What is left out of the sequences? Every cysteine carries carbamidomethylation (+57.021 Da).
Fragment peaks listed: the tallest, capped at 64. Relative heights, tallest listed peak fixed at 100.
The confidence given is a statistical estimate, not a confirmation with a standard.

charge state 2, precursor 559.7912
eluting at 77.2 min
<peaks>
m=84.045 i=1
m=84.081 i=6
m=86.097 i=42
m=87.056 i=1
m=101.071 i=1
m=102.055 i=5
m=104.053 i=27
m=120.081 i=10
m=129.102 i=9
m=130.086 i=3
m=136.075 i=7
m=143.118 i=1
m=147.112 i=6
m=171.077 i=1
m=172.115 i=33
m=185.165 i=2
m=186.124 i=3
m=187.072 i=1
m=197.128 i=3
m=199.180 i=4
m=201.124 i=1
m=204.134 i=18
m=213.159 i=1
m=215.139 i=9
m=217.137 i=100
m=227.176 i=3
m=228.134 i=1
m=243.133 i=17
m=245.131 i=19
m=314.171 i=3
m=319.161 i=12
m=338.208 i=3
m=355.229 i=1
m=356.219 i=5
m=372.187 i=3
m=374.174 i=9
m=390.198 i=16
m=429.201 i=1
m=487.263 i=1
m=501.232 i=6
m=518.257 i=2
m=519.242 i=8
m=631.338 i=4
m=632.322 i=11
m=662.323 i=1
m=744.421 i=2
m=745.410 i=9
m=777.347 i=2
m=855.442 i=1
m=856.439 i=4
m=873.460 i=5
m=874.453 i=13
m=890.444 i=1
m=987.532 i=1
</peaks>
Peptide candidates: {"MIELIQ(deam)ADGK": "moderate, 65%", "MIELLQ(deam)ADGK": "very weak, 30%"}
Peak labels for the leading candidate: 217.137 = a2, 86.097 = imm(L/I), 104.053 = imm(M), 245.131 = b2, 204.134 = y2, 243.133 = internal IE, 390.198 = y4, 874.453 = y8, 319.161 = y3, 632.322 = y6, 745.410 = y7, 215.139 = internal IE-28, 374.174 = b3, 129.102 = y1-18, 519.242 = y5, 501.232 = y5-18, 147.112 = y1, 84.081 = imm(K-17), 102.055 = imm(E), 356.219 = internal IEL, 199.180 = internal LI-28, 856.439 = y8-18, 338.208 = internal IEL-18, 227.176 = internal LI, 186.124 = y2-18, 372.187 = y4-18, 314.171 = internal IQ(deam)A, 130.086 = y1-17, 84.045 = imm(E-18), 987.532 = y9, 487.263 = b4, 187.072 = internal AD, 429.201 = internal IQ(deam)AD

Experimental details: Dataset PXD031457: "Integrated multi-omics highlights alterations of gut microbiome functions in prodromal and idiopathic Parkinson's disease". Conditions of this sample: organism: human gut metagenome; material: feces; clinical group: idiopathic REM sleep behaviour disorder. Peptides were generated by digestion with trypsin. Mass spectrometer: Q Exactive HF.